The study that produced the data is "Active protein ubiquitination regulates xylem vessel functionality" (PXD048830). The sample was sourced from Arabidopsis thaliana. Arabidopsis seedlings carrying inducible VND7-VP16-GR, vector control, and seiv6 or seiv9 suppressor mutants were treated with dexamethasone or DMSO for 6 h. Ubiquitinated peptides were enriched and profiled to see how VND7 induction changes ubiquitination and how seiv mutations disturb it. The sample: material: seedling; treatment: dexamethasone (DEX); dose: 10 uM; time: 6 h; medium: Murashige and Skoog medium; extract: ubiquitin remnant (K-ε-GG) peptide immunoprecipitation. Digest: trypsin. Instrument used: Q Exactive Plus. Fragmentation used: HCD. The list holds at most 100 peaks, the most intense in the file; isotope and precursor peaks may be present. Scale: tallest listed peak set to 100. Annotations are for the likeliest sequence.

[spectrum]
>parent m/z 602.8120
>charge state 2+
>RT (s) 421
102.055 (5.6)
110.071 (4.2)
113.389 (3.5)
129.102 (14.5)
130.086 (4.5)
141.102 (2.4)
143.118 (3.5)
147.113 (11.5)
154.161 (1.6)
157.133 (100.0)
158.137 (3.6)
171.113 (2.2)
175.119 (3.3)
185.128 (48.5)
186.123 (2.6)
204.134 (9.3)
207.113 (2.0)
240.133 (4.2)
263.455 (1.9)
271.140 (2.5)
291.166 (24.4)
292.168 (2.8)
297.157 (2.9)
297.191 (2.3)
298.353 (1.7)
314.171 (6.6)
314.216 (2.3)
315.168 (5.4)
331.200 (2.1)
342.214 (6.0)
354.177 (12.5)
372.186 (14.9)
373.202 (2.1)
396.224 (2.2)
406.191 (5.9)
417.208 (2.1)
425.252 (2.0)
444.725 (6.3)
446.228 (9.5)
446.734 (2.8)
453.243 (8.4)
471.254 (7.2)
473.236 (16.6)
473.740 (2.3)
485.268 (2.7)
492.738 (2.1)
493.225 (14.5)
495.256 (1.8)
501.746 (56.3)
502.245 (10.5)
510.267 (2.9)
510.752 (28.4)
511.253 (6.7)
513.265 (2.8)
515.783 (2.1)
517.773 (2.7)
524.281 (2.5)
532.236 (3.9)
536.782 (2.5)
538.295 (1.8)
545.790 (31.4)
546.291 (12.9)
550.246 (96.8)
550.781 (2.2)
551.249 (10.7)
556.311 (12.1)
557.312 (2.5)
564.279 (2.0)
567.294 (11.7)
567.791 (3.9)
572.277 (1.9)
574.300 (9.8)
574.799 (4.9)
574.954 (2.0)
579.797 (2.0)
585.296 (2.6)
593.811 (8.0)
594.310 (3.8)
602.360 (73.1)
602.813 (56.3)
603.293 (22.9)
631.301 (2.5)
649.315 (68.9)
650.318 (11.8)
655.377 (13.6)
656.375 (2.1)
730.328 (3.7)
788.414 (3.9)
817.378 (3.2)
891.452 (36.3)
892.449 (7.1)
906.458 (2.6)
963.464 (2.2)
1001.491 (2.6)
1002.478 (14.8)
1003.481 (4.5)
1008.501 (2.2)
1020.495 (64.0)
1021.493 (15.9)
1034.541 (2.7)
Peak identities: 157.133 -> a2; 550.246 -> y6; 649.315 -> y7; 1020.495 -> y9; 501.746 -> y9-H2O(2+); 602.813 -> prec(2+); 185.128 -> b2; 891.452 -> y8; 510.752 -> y9(2+); 291.166 -> y3; 1021.493 -> y9 iso1; 372.186 -> internal-EK[GG]; 1002.478 -> y9-H2O; 493.225 -> y5; 129.102 -> y1-H2O; 655.377 -> b5; 354.177 -> internal-EK[GG]-H2O; 556.311 -> b4; 650.318 -> y7 iso1; 567.294 -> y10(2+); 147.113 -> y1; 551.249 -> y6 iso1; 502.245 -> y9-H2O(2+) iso1; 446.228 -> y8(2+); 204.134 -> y2; 453.243 -> internal-EK[GG]V-H2O; 593.811 -> prec-H2O(2+); 471.254 -> internal-EK[GG]V; 892.449 -> y8 iso1; 511.253 -> y9(2+) iso1; 314.171 -> b3; 342.214 -> internal-K[GG]V; 406.191 -> y4; 102.055 -> Imm-E; 1003.481 -> y9-H2O iso1; 130.086 -> y1-NH3; 532.236 -> y6-H2O; 567.791 -> y10(2+) iso1; 594.310 -> prec-H2O(2+) iso1; 158.137 -> a2 iso1; 446.734 -> y8(2+) iso1; 292.168 -> y3 iso1; 485.268 -> internal-IEK[GG]; 1001.491 -> b9; 186.123 -> y2-H2O; 631.301 -> y7-H2O; 557.312 -> b4 iso1; 314.216 -> internal-K[GG]V-CO; 492.738 -> b9-NH3(2+); 656.375 -> b5 iso1; 538.295 -> b4-H2O
First choice: AIEK[GG]VGSDSGK, confident
Modifications: a diglycine remnant of ubiquitin on K4; Formula: C49H85N15O20; Calculated mass: 1203.6095 Da; Mass error: -0.1 ppm; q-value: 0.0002; Organism: Arabidopsis thaliana